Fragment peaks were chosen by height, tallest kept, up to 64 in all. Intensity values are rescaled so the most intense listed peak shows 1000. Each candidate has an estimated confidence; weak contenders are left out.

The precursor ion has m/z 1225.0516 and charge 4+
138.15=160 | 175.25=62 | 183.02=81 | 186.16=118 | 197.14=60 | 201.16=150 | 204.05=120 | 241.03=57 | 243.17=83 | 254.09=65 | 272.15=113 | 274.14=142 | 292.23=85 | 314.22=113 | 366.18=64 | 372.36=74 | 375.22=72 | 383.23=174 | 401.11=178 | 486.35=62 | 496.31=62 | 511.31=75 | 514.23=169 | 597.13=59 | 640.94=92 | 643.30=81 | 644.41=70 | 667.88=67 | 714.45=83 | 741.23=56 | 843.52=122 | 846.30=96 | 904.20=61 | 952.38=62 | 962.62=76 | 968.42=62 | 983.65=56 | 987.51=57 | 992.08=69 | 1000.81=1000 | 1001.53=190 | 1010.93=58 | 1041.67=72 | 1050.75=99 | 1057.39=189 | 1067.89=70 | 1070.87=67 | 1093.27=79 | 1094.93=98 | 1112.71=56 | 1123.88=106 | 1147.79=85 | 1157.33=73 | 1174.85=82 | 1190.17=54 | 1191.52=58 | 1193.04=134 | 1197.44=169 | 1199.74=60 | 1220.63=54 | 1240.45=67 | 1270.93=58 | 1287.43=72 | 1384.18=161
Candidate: EAAELEEAS[+79.9663]AES[+79.9663]EDEMIHPEGVASLLPPDFQSSLERPELELSR
Estimated confidence: 0.80
Other candidates: EAAELEEASAES[+79.9663]EDEMIHPEGVAS[+79.9663]LLPPDFQSSLERPELELSR (prob. 0.10); EAAELEEAS[+79.9663]AESEDEMIHPEGVAS[+79.9663]LLPPDFQSSLERPELELSR (prob. 0.05)
Protein: Apoptotic chromatin condensation inducer in the nucleus (ACIN1, Q9UKV3)
Annotated peaks, assuming the first:
y1: 175.25
b2-18: 183.02
b2: 201.16
b3-18: 254.09
b3: 272.15
y3: 375.22
b4-18: 383.23
b4: 401.11
b5-18: 496.31
b5: 514.23
b6: 643.30
y7: 843.52
y14^2: 846.30
y17^2: 1000.81
y18^2 or b18-18^2: 1057.39
y20^2: 1157.33
y21^2: 1193.04
prec-18^4: 1220.63
y23^2: 1270.93
b24-98^2: 1287.43
b25-18^2 or y25^2: 1384.18

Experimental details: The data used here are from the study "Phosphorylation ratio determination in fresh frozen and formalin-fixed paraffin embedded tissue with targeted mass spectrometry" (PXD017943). Species sampled: Homo sapiens. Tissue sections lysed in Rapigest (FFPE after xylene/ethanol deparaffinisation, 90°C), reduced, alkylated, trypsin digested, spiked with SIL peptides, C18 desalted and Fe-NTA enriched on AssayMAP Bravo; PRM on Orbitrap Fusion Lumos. Spectra from Orbitrap Fusion Lumos. The fragment scans are low resolution (about ±0.5 m/z).